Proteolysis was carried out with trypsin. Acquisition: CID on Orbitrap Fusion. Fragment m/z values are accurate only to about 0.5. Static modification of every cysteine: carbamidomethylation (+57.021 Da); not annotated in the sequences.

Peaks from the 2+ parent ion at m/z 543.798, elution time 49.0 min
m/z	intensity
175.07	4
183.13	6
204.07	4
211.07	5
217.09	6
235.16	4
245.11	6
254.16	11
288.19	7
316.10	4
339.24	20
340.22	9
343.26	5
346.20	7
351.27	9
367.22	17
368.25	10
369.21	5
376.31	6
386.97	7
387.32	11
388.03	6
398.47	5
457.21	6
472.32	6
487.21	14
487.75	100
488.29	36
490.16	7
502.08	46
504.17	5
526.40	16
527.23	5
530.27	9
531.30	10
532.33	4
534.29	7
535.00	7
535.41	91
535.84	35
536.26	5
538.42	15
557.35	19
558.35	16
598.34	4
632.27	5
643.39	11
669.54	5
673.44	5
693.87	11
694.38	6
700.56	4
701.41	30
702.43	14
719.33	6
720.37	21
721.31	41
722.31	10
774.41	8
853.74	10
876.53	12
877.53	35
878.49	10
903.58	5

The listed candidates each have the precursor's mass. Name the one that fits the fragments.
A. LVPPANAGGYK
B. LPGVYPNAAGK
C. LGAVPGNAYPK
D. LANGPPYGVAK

B - LPGVYPNAAGK.

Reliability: almost certain, 99%
Interpreted peaks: 204.07 [y2+], 346.20 [y4+], 557.35 [y6+], 720.37 [y7+], 876.53 [y9+], 487.75 [y10++], 211.07 [b2+], 367.22 [b4+], 530.27 [b5+], 183.13 [a2+], 339.24 [a4+]